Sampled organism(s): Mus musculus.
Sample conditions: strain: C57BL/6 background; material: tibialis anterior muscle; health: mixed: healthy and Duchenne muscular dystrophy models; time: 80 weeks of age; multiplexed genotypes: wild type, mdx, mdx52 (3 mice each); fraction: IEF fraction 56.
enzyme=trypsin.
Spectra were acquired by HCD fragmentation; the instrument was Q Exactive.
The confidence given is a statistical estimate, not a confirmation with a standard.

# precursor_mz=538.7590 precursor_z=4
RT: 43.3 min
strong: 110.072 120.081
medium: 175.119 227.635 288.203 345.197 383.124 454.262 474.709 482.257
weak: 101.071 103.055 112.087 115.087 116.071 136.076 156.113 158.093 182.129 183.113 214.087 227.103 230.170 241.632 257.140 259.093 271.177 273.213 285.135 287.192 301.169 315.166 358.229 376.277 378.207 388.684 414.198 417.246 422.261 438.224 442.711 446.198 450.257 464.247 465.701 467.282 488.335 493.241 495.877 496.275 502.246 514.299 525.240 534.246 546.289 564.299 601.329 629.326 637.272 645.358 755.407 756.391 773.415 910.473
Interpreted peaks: {"y1 +R": 175.119, "y2 +I": 288.203, "y3 +E": 417.246, "y4 +E": 546.289, "y5 +V": 645.358, "y6 +Q": 773.415, "y7 +H": 910.473, "b1 +[+229.1629]-D": 345.197, "b2 +H": 482.257, "b2(2+)": 241.632, "b3 +F": 629.326, "b3(2+)": 315.166, "b4(2+) +M[+15.9949]": 388.684, "b5(2+) +D": 446.198, "b6(2+) +G": 474.709, "y1-NH3": 158.093, "y2-NH3": 271.177, "y6-H2O": 755.407, "y6-NH3": 756.391, "y6-H2O(2+)": 378.207, "b2-H2O": 464.247, "b6-H2O(2+)": 465.701, "a2": 454.262, "a3": 601.329, "internal HF-CO": 257.140, "internal EE": 259.093, "internal HF": 285.135, "immonium Q": 101.071, "immonium H": 110.072, "immonium R-NH3": 112.087, "immonium F": 120.081, "intact tag": 230.170}
Candidate: [+229.1629]-DHFM[+15.9949]DGFFHQVEEIR, 99%
Formula: C94[13C]4H139N24[15N]O28S
Monoisotopic mass: 2151.0047 Da
Mass error: +1.0 ppm
Intensity explained: 73%
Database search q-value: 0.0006
Order not fixed by the main ion series: none